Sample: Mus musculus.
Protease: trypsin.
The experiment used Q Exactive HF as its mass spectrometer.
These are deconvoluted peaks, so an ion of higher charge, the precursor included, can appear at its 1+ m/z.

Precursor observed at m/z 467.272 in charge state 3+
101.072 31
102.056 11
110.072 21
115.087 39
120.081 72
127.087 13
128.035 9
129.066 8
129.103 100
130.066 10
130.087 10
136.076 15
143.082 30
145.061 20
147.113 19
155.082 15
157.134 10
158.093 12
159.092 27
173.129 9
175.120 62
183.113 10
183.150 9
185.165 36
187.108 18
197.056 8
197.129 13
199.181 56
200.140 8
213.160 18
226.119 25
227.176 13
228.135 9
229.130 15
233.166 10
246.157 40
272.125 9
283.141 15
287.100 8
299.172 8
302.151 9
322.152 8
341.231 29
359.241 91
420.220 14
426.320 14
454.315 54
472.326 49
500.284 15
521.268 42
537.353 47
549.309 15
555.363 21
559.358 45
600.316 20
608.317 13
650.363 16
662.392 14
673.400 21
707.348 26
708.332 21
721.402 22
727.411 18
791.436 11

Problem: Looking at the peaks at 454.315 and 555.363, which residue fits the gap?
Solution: Taking the difference yields 101.048, in agreement with threonine (T), residue mass 101.048.

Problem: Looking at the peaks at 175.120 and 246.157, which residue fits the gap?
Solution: With a residue mass of 71.037, alanine (A) matches the gap of 71.037.

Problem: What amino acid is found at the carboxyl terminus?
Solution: Arginine (R)

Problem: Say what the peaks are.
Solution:
m/z 127.087: b2-NH3^2
m/z 158.093: y1-NH3
m/z 175.120: y1
m/z 229.130: y2-NH3
m/z 246.157: y2
m/z 341.231: b3
m/z 359.241: y3
m/z 426.320: a4
m/z 454.315: b4
m/z 472.326: y4
m/z 537.353: b5-H2O
m/z 555.363: b5
m/z 559.358: y5
m/z 673.400: y6
m/z 727.411: b6

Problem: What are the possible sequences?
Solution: RIALTD[Carbamidomethyl]NSLIAR, 90%

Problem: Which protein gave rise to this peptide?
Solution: Large ribosomal subunit protein uL30 (Rpl7, P14148), residues 188 to 199.

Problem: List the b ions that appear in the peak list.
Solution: b3, b4, b5 and b6.

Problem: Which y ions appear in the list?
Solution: y1, y2, y3, y4, y5 and y6.